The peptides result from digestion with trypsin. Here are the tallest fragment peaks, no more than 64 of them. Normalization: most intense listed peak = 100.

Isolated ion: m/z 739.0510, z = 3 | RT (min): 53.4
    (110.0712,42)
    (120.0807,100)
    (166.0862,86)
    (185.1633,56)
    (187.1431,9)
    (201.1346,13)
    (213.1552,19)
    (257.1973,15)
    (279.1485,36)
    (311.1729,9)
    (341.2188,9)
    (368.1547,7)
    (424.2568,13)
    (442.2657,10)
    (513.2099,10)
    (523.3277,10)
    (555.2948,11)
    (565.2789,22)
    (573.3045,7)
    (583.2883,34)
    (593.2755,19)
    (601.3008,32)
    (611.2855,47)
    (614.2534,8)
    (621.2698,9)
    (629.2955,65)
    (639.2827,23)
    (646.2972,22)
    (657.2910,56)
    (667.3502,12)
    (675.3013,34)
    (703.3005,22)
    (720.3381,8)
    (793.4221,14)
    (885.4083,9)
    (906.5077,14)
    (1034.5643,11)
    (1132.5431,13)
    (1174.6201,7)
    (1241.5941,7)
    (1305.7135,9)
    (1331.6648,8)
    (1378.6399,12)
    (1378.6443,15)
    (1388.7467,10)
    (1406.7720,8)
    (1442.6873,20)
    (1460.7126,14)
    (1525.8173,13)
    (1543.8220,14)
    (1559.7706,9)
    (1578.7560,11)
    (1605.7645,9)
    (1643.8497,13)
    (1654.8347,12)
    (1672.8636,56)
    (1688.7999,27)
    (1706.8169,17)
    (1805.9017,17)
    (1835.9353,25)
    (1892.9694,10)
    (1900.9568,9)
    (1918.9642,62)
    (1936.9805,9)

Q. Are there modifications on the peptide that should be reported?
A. Negative.

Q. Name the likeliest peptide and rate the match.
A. LVQTVHDLQGTITHEYTLF
Confidence: very high, 99%

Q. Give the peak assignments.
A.
166.0862,y_1
341.2188,b_3
442.2657,b_4
793.4221,b_7
906.5077,b_8
1034.5643,b_9
1305.7135,b_12
1406.7720,b_13
1543.8220,b_14
1672.8636,b_15
1835.9353,b_16
1936.9805,b_17
424.2568,b_4-H2O
523.3277,b_5-H2O
1174.6201,b_11-H2O
1388.7467,b_13-H2O
1525.8173,b_14-H2O
1918.9642,b_17-H2O
185.1633,a_2
368.1547,int. THE
110.0712,imm(H)
120.0807,imm(F)

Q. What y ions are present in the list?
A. y1.